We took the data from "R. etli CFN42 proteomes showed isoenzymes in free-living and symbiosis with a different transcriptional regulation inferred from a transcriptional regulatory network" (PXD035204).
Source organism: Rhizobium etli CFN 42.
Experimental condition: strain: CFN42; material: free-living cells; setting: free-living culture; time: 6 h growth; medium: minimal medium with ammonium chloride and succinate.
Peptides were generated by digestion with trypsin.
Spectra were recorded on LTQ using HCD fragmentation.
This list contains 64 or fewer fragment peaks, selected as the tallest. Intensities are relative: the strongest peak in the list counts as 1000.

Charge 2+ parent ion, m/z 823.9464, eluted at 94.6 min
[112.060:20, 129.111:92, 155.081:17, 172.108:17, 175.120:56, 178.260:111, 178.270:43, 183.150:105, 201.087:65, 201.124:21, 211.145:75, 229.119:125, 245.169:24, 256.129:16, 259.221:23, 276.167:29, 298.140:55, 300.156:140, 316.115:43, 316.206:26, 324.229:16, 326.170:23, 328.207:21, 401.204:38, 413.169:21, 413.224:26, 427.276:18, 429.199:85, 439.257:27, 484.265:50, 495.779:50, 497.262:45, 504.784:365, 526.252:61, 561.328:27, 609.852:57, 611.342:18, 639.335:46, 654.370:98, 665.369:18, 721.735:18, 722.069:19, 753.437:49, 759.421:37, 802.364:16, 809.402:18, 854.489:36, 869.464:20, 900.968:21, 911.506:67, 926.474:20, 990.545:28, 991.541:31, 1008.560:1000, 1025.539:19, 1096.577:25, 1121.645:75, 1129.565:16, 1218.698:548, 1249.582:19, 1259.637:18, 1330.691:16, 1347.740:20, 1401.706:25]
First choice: LDAEPLPGTVGIAHTR
Estimated confidence: 99%
PTMs: none | Chemical formula: C72H119N21O23 | Monoisotopic mass: 1645.8788 Da | Precursor error: -0.3 ppm | Bonds covered: 13 of 15 | Source protein: Glutamine--fructose-6-phosphate aminotransferase [isomerizing] (glmS1, Q2K8G1) | Taxon: Rhizobium etli | Precursor neutral mass: 1645.878 Da
Assigned peaks:
- 1008.56: y10
- 1218.70: y12
- 504.78: y10++
- 300.16: b3
- 229.12: b2
- 183.15: int. PL-CO
- 654.37: y6
- 429.20: b4
- 211.15: int. PL
- 1121.65: y11
- 911.51: y9
- 201.09: int. AE
- 526.25: b5
- 609.85: y12++
- 175.12: y1
- 298.14: int. AEP
- 495.78: y10-H2O++
- 484.27: y4
- 753.44: y7
- 639.34: b6
- 316.12: int. DAE
- 401.20: a4
- 854.49: y8
- 991.54: y10-NH3
- 276.17: y2
- 990.55: y10-H2O
- 561.33: y11++
- 413.22: y3
- 413.17: int. DAEP
- 201.12: a2
- 1347.74: y13
- 665.37: y13-H2O++
- 611.34: a6
- 155.08: int. PG
- 256.13: int. PGT